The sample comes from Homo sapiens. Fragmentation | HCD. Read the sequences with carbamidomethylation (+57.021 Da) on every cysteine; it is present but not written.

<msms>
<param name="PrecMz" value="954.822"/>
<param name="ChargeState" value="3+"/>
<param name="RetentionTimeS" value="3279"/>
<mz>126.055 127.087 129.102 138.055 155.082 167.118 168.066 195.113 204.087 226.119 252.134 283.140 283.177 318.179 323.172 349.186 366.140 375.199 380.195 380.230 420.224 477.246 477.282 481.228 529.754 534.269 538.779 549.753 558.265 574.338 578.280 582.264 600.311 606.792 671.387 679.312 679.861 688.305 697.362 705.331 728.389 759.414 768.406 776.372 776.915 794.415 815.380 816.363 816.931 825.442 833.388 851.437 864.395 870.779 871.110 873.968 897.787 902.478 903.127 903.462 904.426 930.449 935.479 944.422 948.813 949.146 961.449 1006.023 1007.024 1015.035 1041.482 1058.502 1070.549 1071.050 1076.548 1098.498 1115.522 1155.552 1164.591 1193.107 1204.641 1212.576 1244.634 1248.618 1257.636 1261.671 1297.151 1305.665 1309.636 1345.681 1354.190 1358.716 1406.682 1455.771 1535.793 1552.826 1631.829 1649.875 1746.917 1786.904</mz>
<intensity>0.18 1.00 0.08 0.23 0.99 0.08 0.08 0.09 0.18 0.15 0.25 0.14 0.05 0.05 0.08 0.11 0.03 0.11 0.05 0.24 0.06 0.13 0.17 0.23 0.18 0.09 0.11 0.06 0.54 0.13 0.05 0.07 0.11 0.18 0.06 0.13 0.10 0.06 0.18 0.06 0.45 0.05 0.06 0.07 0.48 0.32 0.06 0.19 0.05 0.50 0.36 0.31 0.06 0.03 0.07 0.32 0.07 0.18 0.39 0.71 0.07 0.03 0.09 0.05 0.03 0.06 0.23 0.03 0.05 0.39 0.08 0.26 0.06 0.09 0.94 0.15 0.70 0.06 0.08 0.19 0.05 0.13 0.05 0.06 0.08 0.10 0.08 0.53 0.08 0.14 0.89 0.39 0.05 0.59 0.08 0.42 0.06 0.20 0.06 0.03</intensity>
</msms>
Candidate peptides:
- GPPPQGGNQPQGPPPPPGKPQGPPPQGGNK at M+1, 90%
Modified residues: none
Monoisotopic mass: 2860.4369 Da
Backbone bonds with an ion: 24 of 29
Neutral mass: 2861.444 Da (M+1 peak)
Annotation:
- 127.087: a2
- 129.102: y1-H2O
- 155.082: b2
- 167.118: int(PP-CO)
- 195.113: int(PP)
- 226.119: int(PQ)
- 252.134: b3
- 283.140: int(PQG)
- 283.177: int(PGK)
- 318.179: y3
- 323.172: int(PPQ)
- 349.186: b4
- 375.199: y4
- 380.195: int(PPQG)
- 380.230: int(PPGK)
- 420.224: int(PPPQ)
- 477.246: b5
- 477.282: int(PPPGK)
- 534.269: b6
- 538.779: y11^2
- 574.338: int(PPPPGK)
- 582.264: int(PQGGNQ)
- 600.311: y6
- 679.861: y14^2
- 688.305: b8-NH3
- 697.362: y7
- 705.331: b8
- 728.389: y15^2
- 768.406: y16-NH3^2
- 776.915: y16^2
- 794.415: y8
- 815.380: b9-H2O
- 816.363: b9-NH3
- 816.931: y17-NH3^2
- 825.442: y17^2
- 833.388: b9
- 851.437: y9
- 870.779: y27^3
- 871.110: y27^3 isotope
- 873.968: y18^2
- 902.478: y19^2
- 903.127: y28^3
- 903.462: y28^3 isotope
- 930.449: b10
- 935.479: y29^3
- 948.813: precursor-NH3^3
- 949.146: precursor-NH3^3 isotope
- 1015.035: y21^2
- 1041.482: b11-NH3
- 1058.502: b11
- 1070.549: y22-NH3^2
- 1071.050: y22-NH3^2 isotope
- 1076.548: y11
- 1098.498: b12-NH3
- 1115.522: b12
- 1164.591: y24^2
- 1193.107: y25^2
- 1204.641: y12
- 1212.576: b13
- 1244.634: y13-NH3
- 1248.618: y26-NH3^2
- 1261.671: y13
- 1297.151: y27-NH3^2
- 1305.665: y27^2
- 1309.636: b14
- 1345.681: y28-NH3^2
- 1354.190: y28^2
- 1358.716: y14
- 1406.682: b15
- 1455.771: y15
- 1535.793: y16-NH3
- 1552.826: y16
- 1649.875: y17
- 1746.917: y18